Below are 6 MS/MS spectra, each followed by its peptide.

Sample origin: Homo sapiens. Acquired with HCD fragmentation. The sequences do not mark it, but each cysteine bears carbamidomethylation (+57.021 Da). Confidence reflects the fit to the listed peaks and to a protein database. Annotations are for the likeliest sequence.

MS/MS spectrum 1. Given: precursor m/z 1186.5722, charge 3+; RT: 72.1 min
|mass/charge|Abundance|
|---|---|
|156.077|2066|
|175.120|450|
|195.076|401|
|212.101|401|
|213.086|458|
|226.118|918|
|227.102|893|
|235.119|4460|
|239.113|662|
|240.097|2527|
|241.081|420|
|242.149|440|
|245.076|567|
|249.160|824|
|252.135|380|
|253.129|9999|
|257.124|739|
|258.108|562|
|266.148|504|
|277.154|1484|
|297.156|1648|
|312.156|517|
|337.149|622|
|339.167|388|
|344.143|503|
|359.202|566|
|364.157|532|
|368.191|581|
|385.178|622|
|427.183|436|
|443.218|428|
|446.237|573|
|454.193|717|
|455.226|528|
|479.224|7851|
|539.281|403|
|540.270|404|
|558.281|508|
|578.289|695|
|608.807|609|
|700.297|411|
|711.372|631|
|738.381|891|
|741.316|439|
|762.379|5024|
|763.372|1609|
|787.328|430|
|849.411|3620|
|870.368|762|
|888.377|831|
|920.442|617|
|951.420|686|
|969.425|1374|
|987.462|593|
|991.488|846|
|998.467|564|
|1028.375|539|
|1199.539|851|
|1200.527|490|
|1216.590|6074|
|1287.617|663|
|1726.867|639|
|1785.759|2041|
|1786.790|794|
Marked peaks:
m/z 156.077: y1
m/z 226.118: int(QP)
m/z 227.102: int(PE)
m/z 235.119: y2-H2O
m/z 240.097: b2-H2O
m/z 241.081: b2-NH3
m/z 242.149: int(LQ)
m/z 245.076: int(DE)
m/z 253.129: y2
m/z 257.124: int(QQ)
m/z 258.108: b2
m/z 297.156: int(PQA)
m/z 339.167: b3-H2O
m/z 344.143: int(VDE)
m/z 364.157: y3-H2O
m/z 368.191: int(PQAA)
m/z 454.193: b4-H2O
m/z 455.226: int(PQAAS)
m/z 479.224: y4
m/z 578.289: y5
m/z 608.807: y12^2
m/z 762.379: y7
m/z 787.328: b6
m/z 849.411: y8
m/z 870.368: b7-H2O
m/z 888.377: b7
m/z 920.442: y9
m/z 969.425: b8-H2O
m/z 991.488: y10
m/z 1199.539: b10-H2O
m/z 1200.527: b10-NH3
m/z 1216.590: y12
Putative peptide: EQVDEWTVETVEVVNSLQQQPQAASPSVPEPH
Reliability: 0.90
PTMs: none; Intensity explained: 73%; Bonds covered: 12 of 31; Measured neutral mass: 3556.695 Da; Residues whose order the peaks leave open: E1-Q2, V3-W6, V8-Q20, P21-Q22, P26-S27, P29-E30

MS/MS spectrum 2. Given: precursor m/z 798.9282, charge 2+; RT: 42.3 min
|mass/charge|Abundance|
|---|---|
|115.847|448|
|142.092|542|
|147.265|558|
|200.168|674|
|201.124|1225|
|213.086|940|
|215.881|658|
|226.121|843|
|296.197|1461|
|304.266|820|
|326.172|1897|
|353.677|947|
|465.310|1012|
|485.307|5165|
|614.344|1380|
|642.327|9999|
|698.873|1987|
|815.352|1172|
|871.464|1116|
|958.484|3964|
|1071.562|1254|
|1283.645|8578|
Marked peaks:
m/z 201.124: b2
m/z 213.086: int(PD)
m/z 296.197: b3-H2O
m/z 326.172: int(LPD)
m/z 485.307: y4
m/z 614.344: y5
m/z 642.327: y11^2
m/z 698.873: y12^2
m/z 871.464: y7
m/z 958.484: y8
m/z 1071.562: y9
m/z 1283.645: y11
Putative peptide: ISLPDLSQEEPQLK
Reliability: 0.99
PTMs: none; Intensity explained: 84%; Bonds covered: 7 of 13; Measured neutral mass: 1595.842 Da; Residues whose order the peaks leave open: I1-S2, P4-D5, Q8-E9, P11-K14

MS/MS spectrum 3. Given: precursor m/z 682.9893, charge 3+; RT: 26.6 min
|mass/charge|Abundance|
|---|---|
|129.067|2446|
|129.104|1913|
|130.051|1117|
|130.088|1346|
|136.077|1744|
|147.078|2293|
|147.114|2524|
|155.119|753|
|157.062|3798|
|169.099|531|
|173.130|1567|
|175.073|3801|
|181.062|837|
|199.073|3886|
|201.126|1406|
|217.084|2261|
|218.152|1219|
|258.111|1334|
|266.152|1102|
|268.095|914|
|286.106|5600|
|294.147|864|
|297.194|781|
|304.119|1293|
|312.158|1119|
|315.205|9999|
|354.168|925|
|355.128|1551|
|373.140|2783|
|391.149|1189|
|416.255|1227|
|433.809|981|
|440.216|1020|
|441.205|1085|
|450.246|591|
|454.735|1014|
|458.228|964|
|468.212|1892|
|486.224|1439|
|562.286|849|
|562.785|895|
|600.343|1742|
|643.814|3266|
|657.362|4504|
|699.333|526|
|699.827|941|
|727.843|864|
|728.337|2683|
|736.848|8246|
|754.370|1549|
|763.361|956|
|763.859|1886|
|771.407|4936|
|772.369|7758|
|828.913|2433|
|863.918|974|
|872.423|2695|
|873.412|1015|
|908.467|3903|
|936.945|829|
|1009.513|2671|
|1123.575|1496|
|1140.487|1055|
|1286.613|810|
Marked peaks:
m/z 129.067: int(AG)
m/z 129.104: y1-H2O
m/z 130.088: y1-NH3
m/z 136.077: Y immonium
m/z 147.078: a2
m/z 147.114: y1
m/z 157.062: b2-H2O
m/z 169.099: int(PA)
m/z 175.073: b2
m/z 199.073: int(SE-H2O)
m/z 201.126: y2-NH3
m/z 217.084: int(SE)
m/z 218.152: y2
m/z 258.111: int(AGE)
m/z 286.106: b3-H2O
m/z 297.194: y3-H2O
m/z 304.119: b3
m/z 315.205: y3
m/z 373.140: b4-H2O
m/z 391.149: b4
m/z 416.255: y4
m/z 454.735: y9^2
m/z 486.224: b5-H2O
m/z 562.286: y11^2
m/z 562.785: y11^2 13C
m/z 600.343: y6
m/z 643.814: y12^2
m/z 657.362: y7
m/z 699.333: y13-H2O^2
m/z 699.827: y13-NH3^2
m/z 727.843: y14-H2O^2
m/z 728.337: y14-NH3^2
m/z 736.848: y14^2
m/z 754.370: y8-NH3
m/z 763.361: y15-H2O^2
m/z 763.859: y15-NH3^2
m/z 771.407: y8
m/z 772.369: y15^2
m/z 828.913: y16^2
m/z 863.918: y17-NH3^2
m/z 872.423: y17^2
m/z 908.467: y9
m/z 936.945: y18^2
m/z 1009.513: y10
m/z 1286.613: y12
Putative peptide: SSESLAGEYNTHNGPSTPAK
Reliability: 0.99
PTMs: none; Intensity explained: 84%; Bonds covered: 16 of 19; Measured neutral mass: 2045.946 Da; Residues whose order the peaks leave open: G7-E8, P15-S16

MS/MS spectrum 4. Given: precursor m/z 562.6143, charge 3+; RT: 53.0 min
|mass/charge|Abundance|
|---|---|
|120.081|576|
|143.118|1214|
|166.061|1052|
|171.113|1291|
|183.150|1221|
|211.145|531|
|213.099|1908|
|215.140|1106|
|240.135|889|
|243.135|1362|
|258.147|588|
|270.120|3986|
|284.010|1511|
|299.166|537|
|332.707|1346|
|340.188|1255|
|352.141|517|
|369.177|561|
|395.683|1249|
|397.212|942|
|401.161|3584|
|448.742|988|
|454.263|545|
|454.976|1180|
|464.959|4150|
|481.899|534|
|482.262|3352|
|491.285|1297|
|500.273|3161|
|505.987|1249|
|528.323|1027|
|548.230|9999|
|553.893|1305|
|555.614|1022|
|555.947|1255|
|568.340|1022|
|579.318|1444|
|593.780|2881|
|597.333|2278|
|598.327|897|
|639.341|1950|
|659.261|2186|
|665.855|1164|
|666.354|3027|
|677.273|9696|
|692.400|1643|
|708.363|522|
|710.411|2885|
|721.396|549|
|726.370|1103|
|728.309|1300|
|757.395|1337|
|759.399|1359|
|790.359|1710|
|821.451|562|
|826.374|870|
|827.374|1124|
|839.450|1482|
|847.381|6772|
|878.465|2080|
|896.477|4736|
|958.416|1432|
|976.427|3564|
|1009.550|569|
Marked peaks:
m/z 120.081: F immonium
m/z 143.118: int(GL-CO)
m/z 171.113: int(GL)
m/z 183.150: int(IP-CO)
m/z 211.145: int(IP)
m/z 213.099: y2
m/z 215.140: int(EI-CO)
m/z 240.135: b2-H2O
m/z 243.135: int(EI)
m/z 258.147: b2
m/z 270.120: y3
m/z 299.166: b5^2
m/z 340.188: int(EIP)
m/z 369.177: b3-H2O
m/z 395.683: y7^2
m/z 397.212: int(PIEG)
m/z 401.161: y4
m/z 448.742: b8^2
m/z 482.262: b4-H2O
m/z 500.273: b4
m/z 548.230: y5
m/z 579.318: b5-H2O
m/z 593.780: y11^2
m/z 597.333: b5
m/z 639.341: int(PIEGLE)
m/z 659.261: y6-H2O
m/z 677.273: y6
m/z 692.400: b6-H2O
m/z 710.411: b6
m/z 790.359: y7
m/z 821.451: b7-H2O
m/z 839.450: b7
m/z 847.381: y8
m/z 878.465: b8-H2O
m/z 896.477: b8
m/z 958.416: y9-H2O
m/z 976.427: y9
Putative peptide: EKEIPIEGLEFMGHG
Reliability: 0.99
PTMs: none; Intensity explained: 73%; Bonds covered: 11 of 14; Measured neutral mass: 1684.821 Da; Residues whose order the peaks leave open: E1-K2, E3-I4, H14-G15

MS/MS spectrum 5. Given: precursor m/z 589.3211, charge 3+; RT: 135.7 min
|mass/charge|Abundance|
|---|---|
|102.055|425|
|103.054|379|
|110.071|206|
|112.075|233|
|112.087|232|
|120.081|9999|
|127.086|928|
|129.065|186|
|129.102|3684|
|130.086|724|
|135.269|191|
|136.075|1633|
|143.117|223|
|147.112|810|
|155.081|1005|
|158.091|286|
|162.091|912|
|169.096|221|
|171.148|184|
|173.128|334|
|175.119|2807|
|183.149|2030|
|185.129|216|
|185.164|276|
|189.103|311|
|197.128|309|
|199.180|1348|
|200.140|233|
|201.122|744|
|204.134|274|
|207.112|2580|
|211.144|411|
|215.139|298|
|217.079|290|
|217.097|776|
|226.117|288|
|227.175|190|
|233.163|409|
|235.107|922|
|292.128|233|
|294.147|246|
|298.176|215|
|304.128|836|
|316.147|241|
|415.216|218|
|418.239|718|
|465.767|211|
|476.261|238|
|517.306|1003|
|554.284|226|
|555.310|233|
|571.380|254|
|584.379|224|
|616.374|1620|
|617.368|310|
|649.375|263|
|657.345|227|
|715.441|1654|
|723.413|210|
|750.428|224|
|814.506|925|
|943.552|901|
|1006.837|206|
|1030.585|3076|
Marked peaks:
m/z 102.055: E immonium
m/z 112.087: R-NH3 immonium
m/z 120.081: F immonium
m/z 127.086: int(GP-CO)
m/z 155.081: int(GP)
m/z 158.091: y1-NH3
m/z 173.128: int(IS-CO)
m/z 175.119: y1
m/z 183.149: int(PI-CO)
m/z 201.122: int(IS)
m/z 207.112: a2
m/z 211.144: int(PI)
m/z 217.079: int(SE)
m/z 217.097: b2-H2O
m/z 235.107: b2
m/z 292.128: int(SFG)
m/z 294.147: a3
m/z 298.176: int(PIS)
m/z 304.128: b3-H2O
m/z 316.147: int(SEV)
m/z 415.216: int(SEVV)
m/z 418.239: y3
m/z 517.306: y4
m/z 616.374: y5
m/z 649.375: y12^2
m/z 715.441: y6
m/z 814.506: y7
m/z 943.552: y8
m/z 1030.585: y9
Putative peptide: FSSFGPISEVVVVKDR
Reliability: 0.99
PTMs: none; Intensity explained: 69%; Bonds covered: 10 of 15; Measured neutral mass: 1764.941 Da; Residues whose order the peaks leave open: F1-S2, S3-F4, G5-I7, K14-D15

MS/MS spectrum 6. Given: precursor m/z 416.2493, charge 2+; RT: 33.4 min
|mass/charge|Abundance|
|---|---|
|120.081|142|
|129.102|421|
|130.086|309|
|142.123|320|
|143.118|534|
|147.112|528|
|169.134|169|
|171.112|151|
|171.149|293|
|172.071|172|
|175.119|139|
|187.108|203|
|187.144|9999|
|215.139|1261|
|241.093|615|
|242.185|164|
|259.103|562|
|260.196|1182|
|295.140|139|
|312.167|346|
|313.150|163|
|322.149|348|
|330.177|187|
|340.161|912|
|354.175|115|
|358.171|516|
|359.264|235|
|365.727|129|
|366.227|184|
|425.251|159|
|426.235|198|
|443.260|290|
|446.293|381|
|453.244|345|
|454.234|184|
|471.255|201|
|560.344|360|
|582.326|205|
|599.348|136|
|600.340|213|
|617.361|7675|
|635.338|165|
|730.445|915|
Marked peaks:
m/z 129.102: y1-H2O
m/z 130.086: y1-NH3
m/z 143.118: int(LG-CO)
m/z 147.112: y1
m/z 171.112: int(LG)
m/z 172.071: int(GN)
m/z 187.108: int(SV)
m/z 187.144: a2
m/z 215.139: b2
m/z 241.093: int(GNS-H2O)
m/z 242.185: y2-H2O
m/z 259.103: int(GNS)
m/z 260.196: y2
m/z 358.171: int(GNSV)
m/z 359.264: y3
m/z 365.727: y7^2
m/z 446.293: y4
m/z 560.344: y5
m/z 599.348: y6-H2O
m/z 600.340: y6-NH3
m/z 617.361: y6
m/z 730.445: y7
Putative peptide: TLGNSVLK
Reliability: 0.99
PTMs: none; Intensity explained: 84%; Bonds covered: 7 of 7; Measured neutral mass: 830.484 Da; Residues whose order the peaks leave open: none